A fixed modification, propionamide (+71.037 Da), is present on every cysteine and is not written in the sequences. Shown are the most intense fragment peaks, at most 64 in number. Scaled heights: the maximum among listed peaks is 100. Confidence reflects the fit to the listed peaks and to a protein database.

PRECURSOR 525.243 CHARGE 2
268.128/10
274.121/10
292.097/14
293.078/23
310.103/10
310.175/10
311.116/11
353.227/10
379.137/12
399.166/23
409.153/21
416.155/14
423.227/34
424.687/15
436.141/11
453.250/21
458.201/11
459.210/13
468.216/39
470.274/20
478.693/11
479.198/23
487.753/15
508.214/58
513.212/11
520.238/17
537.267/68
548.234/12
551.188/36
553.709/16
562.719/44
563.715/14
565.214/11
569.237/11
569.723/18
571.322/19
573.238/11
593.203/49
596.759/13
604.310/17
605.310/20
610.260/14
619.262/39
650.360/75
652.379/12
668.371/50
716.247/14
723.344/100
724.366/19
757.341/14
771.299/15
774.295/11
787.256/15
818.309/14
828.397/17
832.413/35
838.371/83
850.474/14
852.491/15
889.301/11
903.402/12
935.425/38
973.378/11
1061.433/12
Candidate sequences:
#1 NPDWNFEK	near certain
Theoretical neutral mass: 1048.4614 Da
Matched intensity: 31%
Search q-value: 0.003
Protein match: Vesicle-fusing ATPase (NSF, P46459)
Residues: 210-217
Peptide ends: one end was not made by the enzyme
Order not fixed by the main ion series: F6-K8
Assignments: b3-NH3 = 310.10, internal PDW = 399.17, internal DWN = 416.16, y3 = 423.23, y7-H2O(2+) = 459.21, y7(2+) = 468.22, b4 = 513.21, y4-NH3 = 520.24, y4 = 537.27, y5 = 723.34, y6 = 838.37, y7 = 935.43

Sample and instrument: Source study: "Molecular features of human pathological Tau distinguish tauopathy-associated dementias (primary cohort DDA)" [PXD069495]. The sample material stems from Homo sapiens. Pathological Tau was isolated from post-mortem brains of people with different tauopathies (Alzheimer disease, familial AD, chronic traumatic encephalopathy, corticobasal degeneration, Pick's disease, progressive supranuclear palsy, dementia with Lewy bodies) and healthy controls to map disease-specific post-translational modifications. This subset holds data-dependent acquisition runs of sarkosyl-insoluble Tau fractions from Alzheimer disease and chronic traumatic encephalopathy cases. Sample details: material: cerebral cortex; clinical group: Alzheimer disease; extract: sarkosyl-insoluble fraction. The protein sample was treated with trypsin for digestion. Instrument used: timsTOF Pro.